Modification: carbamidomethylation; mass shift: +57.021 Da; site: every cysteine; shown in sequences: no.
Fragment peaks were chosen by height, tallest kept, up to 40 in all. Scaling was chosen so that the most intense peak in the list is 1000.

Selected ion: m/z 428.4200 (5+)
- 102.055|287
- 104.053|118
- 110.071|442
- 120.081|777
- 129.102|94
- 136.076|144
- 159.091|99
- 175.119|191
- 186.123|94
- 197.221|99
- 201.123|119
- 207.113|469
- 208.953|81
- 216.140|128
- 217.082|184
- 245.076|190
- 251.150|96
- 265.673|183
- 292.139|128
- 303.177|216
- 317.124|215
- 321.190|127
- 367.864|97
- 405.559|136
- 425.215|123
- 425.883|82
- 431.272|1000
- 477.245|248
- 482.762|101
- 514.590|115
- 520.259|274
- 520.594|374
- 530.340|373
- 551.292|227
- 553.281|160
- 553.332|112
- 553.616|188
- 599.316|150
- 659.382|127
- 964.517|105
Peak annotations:
m/z 431.272: y4
m/z 216.140: y4++
m/z 530.340: y5 +V
m/z 265.673: y5++
m/z 659.382: y6 +E
m/z 964.517: y9 +SAF
m/z 482.762: y9++
m/z 551.292: y10++ +H
m/z 367.864: y10+++
m/z 405.559: y11+++ +L
m/z 129.102: y1-H2O
m/z 321.190: y6-H2O++
m/z 599.316: y11-NH3++
m/z 186.123: a2
m/z 251.150: int LH
m/z 102.055: imm E
m/z 104.053: imm M
m/z 110.071: imm H
m/z 120.081: imm F
Rank 1: NVHMNDNVLHSAFEVGARK
Match probability: 90%
Mods: none | Calculated monoisotopic mass: 2137.0487 Da | Precursor error: +7.0 ppm | Protein: GDP-L-fucose synthase (GFUS, Q13630) | Organism: Homo sapiens | Neutral mass: 2137.064 Da | Residues the ladder does not order: N1-V8, S11-F13, G16-K19

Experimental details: Species sampled: Homo sapiens. The study maps arginine methylation sites across the human proteome in HEK293 cells. Methyl-arginine peptides were enriched from lysates prepared with guanidine hydrochloride or RIPA buffer in two experiments, each fractionated into 14 fractions. SILAC experiments compared knockdown of PRMT1, PRMT4 or PRMT5, or treatment with an EPZ PRMT inhibitor, against control cells at proteome and methyl-peptide level. Recorded for this sample: strain: HEK293; material: cells; extract: total proteome; method: SILAC labelling; fraction: 02. The protein sample was treated with trypsin for digestion. The peptide ions were fragmented by HCD.